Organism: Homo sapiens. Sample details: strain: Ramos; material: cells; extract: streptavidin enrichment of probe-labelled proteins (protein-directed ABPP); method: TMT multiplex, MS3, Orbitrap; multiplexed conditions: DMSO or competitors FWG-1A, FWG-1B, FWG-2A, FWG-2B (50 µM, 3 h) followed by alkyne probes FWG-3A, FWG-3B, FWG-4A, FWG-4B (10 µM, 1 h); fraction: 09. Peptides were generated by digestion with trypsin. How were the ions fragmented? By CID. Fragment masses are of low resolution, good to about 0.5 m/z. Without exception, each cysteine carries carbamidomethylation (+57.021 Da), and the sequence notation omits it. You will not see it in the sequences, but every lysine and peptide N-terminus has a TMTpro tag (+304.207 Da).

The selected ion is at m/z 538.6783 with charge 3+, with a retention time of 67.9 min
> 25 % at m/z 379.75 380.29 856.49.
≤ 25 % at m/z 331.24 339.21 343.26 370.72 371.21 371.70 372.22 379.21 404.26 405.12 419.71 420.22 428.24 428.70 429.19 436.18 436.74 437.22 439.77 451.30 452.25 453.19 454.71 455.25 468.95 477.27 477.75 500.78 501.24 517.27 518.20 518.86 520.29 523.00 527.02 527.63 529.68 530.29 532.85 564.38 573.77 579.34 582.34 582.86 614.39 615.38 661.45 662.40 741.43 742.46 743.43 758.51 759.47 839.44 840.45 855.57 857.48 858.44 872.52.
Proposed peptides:
1) VPLQNPPIK (99%)
Modified residues: only the fixed ones
Formula: C63[13C]14H130N14[15N]4O18
Monoisotopic mass: 1613.0162 Da
Share of listed intensity explained: 71%
Backbone bonds with an ion: 6 of 8
Protein match: Dedicator of cytokinesis protein 8 (DOCK8, Q8NF50)
Location: 705-713
Species: Homo sapiens
Order taken from the database: P2-L3, P7-I8
Ions assigned:
331.24 → y3(2+)
379.75 → y4(2+)
404.26 → b1
405.12 → b1 iso1
419.71 → b5-H2O(2+)
428.70 → b5(2+)
436.74 → y5(2+)
451.30 → y1
452.25 → y1 iso1
477.27 → b6(2+)
582.34 → b8(2+)
614.39 → b3
615.38 → b3 iso1
661.45 → y3
662.40 → y3 iso1
742.46 → b4
743.43 → b4 iso1
758.51 → y4
759.47 → y4 iso1
839.44 → b5-NH3
840.45 → b5-NH3 iso1
856.49 → b5
857.48 → b5 iso1